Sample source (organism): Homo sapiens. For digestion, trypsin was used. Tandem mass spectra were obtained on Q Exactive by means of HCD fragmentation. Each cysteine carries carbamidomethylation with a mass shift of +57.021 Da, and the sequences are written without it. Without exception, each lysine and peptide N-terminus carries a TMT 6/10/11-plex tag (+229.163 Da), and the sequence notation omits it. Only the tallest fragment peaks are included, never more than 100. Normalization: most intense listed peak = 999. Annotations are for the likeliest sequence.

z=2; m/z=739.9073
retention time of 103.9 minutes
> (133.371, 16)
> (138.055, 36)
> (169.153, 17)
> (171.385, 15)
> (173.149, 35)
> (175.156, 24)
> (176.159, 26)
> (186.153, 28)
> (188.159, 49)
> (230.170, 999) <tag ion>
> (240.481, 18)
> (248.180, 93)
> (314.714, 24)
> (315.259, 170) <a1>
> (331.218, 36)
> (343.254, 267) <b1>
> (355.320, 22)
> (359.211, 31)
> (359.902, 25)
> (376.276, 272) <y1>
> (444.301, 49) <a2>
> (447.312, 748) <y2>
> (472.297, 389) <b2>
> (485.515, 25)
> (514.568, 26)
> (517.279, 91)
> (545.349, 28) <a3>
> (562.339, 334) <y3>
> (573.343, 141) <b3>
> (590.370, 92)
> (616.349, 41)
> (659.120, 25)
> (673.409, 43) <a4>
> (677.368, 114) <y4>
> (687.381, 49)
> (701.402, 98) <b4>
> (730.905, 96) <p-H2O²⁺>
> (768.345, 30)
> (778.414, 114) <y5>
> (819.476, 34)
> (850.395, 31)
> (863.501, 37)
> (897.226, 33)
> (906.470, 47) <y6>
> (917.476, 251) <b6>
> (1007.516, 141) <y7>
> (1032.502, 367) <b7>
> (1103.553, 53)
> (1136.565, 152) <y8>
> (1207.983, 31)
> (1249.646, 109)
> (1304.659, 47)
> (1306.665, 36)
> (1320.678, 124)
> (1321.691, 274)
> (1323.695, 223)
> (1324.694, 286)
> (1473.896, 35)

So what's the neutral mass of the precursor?
The value is 1477.800 Da, the product of (m/z − 1.00728) and 2.

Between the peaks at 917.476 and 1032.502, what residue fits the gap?
The residue matching the gap of 115.026 is aspartate (D), residue mass 115.027.

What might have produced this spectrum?
1. LETQTDDAK	0.99

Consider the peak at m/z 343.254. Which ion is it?
m/z 343.254 is due to b1, that is, the first residue (L), charge 1+.

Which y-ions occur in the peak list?
y1, y2, y3, y4, y5, y6, y7 and y8.

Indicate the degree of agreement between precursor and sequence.
The computed m/z is 739.9088; the error is therefore -2.0 ppm.